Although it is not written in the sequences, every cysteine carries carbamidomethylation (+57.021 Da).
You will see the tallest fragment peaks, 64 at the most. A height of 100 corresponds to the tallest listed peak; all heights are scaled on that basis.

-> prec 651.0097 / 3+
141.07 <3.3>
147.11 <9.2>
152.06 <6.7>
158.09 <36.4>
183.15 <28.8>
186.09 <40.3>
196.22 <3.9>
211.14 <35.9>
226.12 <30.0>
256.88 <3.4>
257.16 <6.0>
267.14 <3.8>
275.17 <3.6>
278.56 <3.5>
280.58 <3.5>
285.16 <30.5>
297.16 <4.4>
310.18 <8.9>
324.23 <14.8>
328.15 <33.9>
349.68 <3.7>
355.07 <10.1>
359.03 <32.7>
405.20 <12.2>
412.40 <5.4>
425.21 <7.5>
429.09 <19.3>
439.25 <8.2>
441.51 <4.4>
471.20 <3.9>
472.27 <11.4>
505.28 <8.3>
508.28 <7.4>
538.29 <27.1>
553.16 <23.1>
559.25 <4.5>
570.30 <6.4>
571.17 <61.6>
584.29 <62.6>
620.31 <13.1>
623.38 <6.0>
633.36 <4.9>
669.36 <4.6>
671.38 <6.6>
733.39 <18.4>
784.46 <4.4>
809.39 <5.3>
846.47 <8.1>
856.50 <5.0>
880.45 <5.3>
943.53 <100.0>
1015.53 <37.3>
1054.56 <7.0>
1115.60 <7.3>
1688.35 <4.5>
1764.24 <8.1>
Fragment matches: y1 at 147.11, a2 at 183.15, b2 at 211.14, y2-H2O at 257.16, y2 at 275.17, int PQA at 297.16, int PII at 324.23, int PQAQ at 425.21, int PIID at 439.25, int PQNM at 471.20, y8++ at 472.27, y4 at 505.28, b5 at 584.29, y5 at 620.31, int PIIDMV at 669.36, y6 at 733.39, y7 at 846.47, y8 at 943.53, y9-NH3 at 1054.56
Candidate: LPQNMPQAQPIIDMVQK, probability 99%
Mods: none; Formula: C85H143N23O25S2; Calculated monoisotopic mass: 1950.0067 Da; Precursor mass error: +0.3 ppm; Share of listed intensity explained: 41%; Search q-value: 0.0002; Organism: Caenorhabditis elegans

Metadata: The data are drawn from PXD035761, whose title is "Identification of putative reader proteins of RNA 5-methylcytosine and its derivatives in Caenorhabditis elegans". The biological source of the sample is Caenorhabditis elegans. Recorded for this sample: material: whole worm lysate, RNA bait pulldown; time: gravid adult; medium: NGM plates with E. coli HB101. The proteins had been digested by trypsin. Instrument = Q Exactive. Charge deconvolution was applied to those fragments whose charge was readable.